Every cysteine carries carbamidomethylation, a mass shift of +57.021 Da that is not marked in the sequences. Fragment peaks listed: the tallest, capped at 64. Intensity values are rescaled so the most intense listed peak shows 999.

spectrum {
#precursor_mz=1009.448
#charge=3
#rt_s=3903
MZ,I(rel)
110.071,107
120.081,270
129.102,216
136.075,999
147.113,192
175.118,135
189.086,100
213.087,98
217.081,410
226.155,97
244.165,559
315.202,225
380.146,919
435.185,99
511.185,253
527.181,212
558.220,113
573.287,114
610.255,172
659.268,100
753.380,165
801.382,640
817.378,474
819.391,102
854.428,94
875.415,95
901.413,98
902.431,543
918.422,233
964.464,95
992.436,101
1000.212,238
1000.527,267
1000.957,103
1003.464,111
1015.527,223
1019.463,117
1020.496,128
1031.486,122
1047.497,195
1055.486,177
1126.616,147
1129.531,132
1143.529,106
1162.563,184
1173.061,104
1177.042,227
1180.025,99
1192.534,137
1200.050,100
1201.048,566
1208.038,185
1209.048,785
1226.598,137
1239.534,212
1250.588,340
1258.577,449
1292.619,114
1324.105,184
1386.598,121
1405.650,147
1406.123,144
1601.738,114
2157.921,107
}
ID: TDYM(+15.99)VGSYGPRAEEYEFLTPMEEAPK
ID confidence: probable
Also possible: TDYMVGSYGPRAEEYEFLTPM(+15.99)EEAPK (outside chance)
Localization is not certain.
Mods: oxidation on M4
Formula: C134H196N30O46S2
Calculated mass: 3025.3361 Da
Share of listed intensity explained: 49%
Taxon: Mus musculus
Measured neutral mass: 3025.322 Da
Order taken from the database: T1-D2, G6-Y8, G9-L18, P20-M21
Fragment matches, assuming the first: {"y1": 147.113, "y2": 244.165, "y3": 315.202, "y5": 573.287, "y7": 801.382, "y8": 902.431, "y18^2": 1047.497, "y21^2": 1201.048, "y22^2": 1250.588, "y23^2": 1324.105, "y24^2": 1405.650, "b2": 217.081, "b3": 380.146, "b4": 527.181, "y1-H2O": 129.102, "y2-H2O": 226.155, "y21-NH3^2": 1192.534, "a2": 189.086, "int PMEEA": 558.220, "F immonium": 120.081, "Y immonium": 136.075}

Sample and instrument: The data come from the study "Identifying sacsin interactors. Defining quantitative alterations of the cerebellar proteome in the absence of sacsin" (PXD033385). The study's record names Homo sapiens and Mus musculus. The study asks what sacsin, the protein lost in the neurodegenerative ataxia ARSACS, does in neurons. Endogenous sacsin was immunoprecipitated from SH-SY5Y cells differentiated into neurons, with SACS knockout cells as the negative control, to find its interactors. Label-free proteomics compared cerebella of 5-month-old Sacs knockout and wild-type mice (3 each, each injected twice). Sample conditions: strain: C57BL/6; material: cerebellum; genotype: Sacs knockout; extract: whole tissue lysate (8 M urea); method: Orbitrap Exploris 480. The digestion used trypsin. Acquired with HCD fragmentation.